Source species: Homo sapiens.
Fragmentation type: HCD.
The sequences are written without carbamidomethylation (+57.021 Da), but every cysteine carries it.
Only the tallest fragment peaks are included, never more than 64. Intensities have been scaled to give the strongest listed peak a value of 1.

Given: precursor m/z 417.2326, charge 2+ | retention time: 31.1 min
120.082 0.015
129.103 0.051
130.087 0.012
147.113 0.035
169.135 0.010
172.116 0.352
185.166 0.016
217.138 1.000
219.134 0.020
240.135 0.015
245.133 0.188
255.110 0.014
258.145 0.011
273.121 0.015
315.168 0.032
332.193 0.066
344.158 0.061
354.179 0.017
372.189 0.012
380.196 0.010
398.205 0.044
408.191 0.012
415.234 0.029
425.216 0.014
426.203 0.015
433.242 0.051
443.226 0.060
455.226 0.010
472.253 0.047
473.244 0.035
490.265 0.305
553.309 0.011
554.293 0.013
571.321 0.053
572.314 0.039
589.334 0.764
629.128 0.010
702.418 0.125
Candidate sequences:
1) MIVGTNAK [99%]
Modifications: none; Molecular formula: C35H64N10O11S; Theoretical neutral mass: 832.4477 Da; Precursor error: +3.6 ppm; From protein: SH3 and cysteine-rich domain-containing protein (STAC, Q99469); Taxon: Homo sapiens; Order not fixed by the main ion series: N6-A7
Ion assignments:
y1 147.113
y3 332.193
y4 433.242
y5 490.265
y6 589.334
y7 702.418
b2 245.133
y1-H2O 129.103
y1-NH3 130.087
y3-NH3 315.168
y4-H2O 415.234
y5-H2O 472.253
y6-H2O 571.321
a2 217.138
internal-VGT-H2O 240.135
internal-GTN-H2O 255.110
internal-VGT 258.145
internal-GTN 273.121
internal-GTNA 344.158
internal-VGTN 372.189